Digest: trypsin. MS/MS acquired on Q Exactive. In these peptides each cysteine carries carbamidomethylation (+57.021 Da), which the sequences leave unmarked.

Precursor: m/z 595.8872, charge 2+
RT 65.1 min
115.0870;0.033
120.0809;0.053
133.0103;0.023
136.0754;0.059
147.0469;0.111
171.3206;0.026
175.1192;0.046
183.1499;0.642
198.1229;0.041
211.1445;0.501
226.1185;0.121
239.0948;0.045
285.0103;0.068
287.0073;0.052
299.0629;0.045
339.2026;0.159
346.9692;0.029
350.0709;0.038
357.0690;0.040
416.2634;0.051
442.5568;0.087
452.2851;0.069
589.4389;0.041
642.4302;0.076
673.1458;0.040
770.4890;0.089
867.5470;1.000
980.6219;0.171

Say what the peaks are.
y1 +R 175.12, y4 +IGA 416.26, y6 +LI 642.43, y7 +Q 770.49, y8 +P 867.55, y9 +L 980.62, b2 +PI 211.14, a2 183.15, PQ-CO internal 198.12, PQ internal 226.12, LPQ internal 339.20, ILPQ internal 452.29

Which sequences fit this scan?
PILPQLIIGAR (99%)